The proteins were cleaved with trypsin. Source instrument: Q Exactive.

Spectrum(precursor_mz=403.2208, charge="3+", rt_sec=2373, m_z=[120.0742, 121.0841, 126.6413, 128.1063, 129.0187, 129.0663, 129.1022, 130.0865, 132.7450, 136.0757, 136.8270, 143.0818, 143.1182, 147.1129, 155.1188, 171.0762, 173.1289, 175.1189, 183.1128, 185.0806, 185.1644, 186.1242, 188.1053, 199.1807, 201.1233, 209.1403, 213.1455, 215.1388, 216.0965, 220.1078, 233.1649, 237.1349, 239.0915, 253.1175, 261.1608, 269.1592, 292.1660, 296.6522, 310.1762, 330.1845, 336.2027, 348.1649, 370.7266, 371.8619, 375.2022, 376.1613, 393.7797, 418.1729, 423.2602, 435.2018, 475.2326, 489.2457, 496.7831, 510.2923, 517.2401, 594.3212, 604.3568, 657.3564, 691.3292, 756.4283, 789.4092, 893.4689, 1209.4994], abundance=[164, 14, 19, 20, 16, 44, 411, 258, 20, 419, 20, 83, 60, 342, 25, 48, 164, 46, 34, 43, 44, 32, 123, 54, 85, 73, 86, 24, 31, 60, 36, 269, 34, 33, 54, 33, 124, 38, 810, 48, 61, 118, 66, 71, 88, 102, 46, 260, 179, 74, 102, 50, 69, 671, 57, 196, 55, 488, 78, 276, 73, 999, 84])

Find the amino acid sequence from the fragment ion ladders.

The 3+ precursor at m/z 403.2208 corresponds to a neutral mass of 1206.641 Da.

Reading the y ions from the C-terminus, with water plus a proton (19.018) as the start:
y1 147.1129: +128.0951 = K
y2 310.1762: +163.0633 = Y
y3 423.2602: +113.0840 = L/I
y4 510.2923: +87.0321 = S
y5 657.3564: +147.0641 = F
y6 756.4283: +99.0719 = V
Last y ion to whole peptide (MH+): 451.22 = a gap (residues unknown)

The steps fix [gap 451.22]VFSLYK, where a mass stands for residues that they leave open. Each L may be isoleucine.

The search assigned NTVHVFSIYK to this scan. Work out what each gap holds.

NTVH accounts for the 451.22 gap (calc. 451.218).
Whole peptide: calculated 1206.640 Da, measured 1206.641.

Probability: 99%
Peaks accounted for:
| m/z | ion |
|---|---|
| 129.1022 | y1-H2O |
| 130.0865 | y1-NH3 |
| 136.0757 | immonium Y |
| 147.1129 | y1 |
| 173.1289 | int. TV-CO |
| 183.1128 | int. TV-H2O |
| 188.1053 | a2 |
| 201.1233 | int. TV |
| 209.1403 | int. VH-CO |
| 216.0965 | b2 |
| 237.1349 | int. VH |
| 292.1660 | y2-H2O |
| 310.1762 | y2 |
| 336.2027 | int. VHV |
| 423.2602 | y3 |
| 435.2018 | b4-NH3 |
| 496.7831 | y8^2 |
| 510.2923 | y4 |
| 657.3564 | y5 |
| 756.4283 | y6 |